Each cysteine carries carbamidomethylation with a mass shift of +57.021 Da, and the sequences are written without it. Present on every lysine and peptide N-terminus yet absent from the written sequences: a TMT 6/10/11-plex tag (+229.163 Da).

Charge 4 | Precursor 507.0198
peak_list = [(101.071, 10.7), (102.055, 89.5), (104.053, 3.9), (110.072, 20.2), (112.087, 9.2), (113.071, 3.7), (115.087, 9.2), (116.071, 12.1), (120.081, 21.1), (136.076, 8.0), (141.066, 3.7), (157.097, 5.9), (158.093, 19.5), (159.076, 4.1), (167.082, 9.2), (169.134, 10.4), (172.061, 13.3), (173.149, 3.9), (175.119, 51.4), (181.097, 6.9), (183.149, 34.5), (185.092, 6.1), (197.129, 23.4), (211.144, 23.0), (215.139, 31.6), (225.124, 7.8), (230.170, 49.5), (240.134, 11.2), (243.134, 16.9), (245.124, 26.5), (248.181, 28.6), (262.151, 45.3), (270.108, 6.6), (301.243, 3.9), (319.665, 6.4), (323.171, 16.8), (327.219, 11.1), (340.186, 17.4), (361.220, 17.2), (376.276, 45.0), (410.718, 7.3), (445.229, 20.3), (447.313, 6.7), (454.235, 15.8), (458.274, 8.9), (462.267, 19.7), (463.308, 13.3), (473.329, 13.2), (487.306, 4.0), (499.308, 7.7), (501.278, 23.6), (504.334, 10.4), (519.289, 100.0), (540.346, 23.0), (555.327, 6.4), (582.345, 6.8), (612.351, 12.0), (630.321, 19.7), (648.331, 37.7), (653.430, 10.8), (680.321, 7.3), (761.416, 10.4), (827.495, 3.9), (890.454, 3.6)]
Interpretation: RAT(+79.97)ISSPLELEGTVSR
Assignment confidence: 0.75
Could also be: RATISS(+79.97)PLELEGTVSR (0.15); RATIS(+79.97)SPLELEGTVSR (0.05)
The site of the modification is ambiguous.
Protein match: BLOC-1-related complex subunit 6 (BORCS6, Q96GS4) | Location: 194-209 | Taxon: Homo sapiens | Precursor neutral mass: 2024.050 Da
Ions assigned, taking the likeliest candidate: 519.289 [y(5)]; 102.055 [Imm-E]; 175.119 [y(1)]; 230.170 [intact tag]; 262.151 [y(2)]; 648.331 [y(6)]; 183.149 [internal PL-CO]; 215.139 [internal LE-CO]; 245.124 [y(2)-NH3]; 501.278 [y(5)-H2O]; 211.144 [internal PL]; 540.346 [b(3)-H3PO4]; 630.321 [y(6)-H2O]; 462.267 [y(4)]; 158.093 [y(1)-NH3]; 340.186 [internal PLE]; 361.220 [y(3)]; 243.134 [internal LE]; 454.235 [b(6)-H2O++]; 327.219 [b(4)-H3PO4++]; 653.430 [b(4)-H3PO4]; 761.416 [y(7)]; 112.087 [Imm-R-NH3]; 167.082 [internal SP-H2O]; 225.124 [internal LE-H2O]; 410.718 [b(5)-H2O++]; 319.665 [b(3)++]; 185.092 [internal SP]; 157.097 [internal SP-CO]; 159.076 [internal GT]; 827.495 [b(6)-H3PO4]; 141.066 [internal GT-H2O]; 890.454 [y(8)]

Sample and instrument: Sample source (organism): Homo sapiens. The sample: strain: MCF-7; material: cells; mixed conditions: estrogen; estrogen plus rapamycin. The peptides were measured on Q Exactive.